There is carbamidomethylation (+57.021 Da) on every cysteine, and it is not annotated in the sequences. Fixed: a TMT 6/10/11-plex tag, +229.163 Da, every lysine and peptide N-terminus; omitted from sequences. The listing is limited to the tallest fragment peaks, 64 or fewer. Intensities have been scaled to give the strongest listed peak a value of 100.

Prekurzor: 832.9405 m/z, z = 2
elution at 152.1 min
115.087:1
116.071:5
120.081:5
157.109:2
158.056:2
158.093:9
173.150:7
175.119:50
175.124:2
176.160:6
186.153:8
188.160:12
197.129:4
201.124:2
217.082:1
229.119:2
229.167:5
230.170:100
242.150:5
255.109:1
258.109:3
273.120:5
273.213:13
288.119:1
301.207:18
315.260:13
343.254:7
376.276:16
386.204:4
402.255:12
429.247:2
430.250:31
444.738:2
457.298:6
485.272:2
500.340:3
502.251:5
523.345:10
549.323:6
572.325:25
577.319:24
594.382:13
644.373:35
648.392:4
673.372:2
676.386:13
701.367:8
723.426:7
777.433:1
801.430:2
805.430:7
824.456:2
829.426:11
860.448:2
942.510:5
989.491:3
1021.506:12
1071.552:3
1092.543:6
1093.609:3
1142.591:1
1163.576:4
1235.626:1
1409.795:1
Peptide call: AEFVETDAAVLDR
Assignment confidence: firm, 99%
Formula: C70[13C]4H118N17[15N]O25
Precursor error: +2.7 ppm
Bonds covered: 9 of 12
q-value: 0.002
Neutral mass: 1663.866 Da
Order not fixed by the main ion series: T6-D7, V10-D12
Fragment matches:
Imm-F	120.081
y1-H2O+	157.109
y1-NH3+	158.093
y1+	175.119
VE-CO internal	201.124
TD internal	217.082
VE internal	229.119
intact tag	230.170
AAV internal	242.150
DAA internal	258.109
y2-NH3+	273.120
a1+	273.213
TDA internal	288.119
b1+	301.207
y3-NH3+	386.204
a2+	402.255
b2+	430.250
y4-NH3+	485.272
a3+	549.323
b3+	577.319
y6+	644.373
a4+	648.392
b4+	676.386
a5+	777.433
b5+	805.430
y8+	860.448
y9+	989.491
b7+	1021.506
b8+	1092.543
b9+	1163.576
y11+	1235.626

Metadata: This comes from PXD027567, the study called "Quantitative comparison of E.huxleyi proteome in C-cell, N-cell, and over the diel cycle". Material from Emiliania huxleyi was analysed. The digesting enzyme was trypsin. Spectra were acquired by HCD fragmentation; the instrument was Q Exactive HF.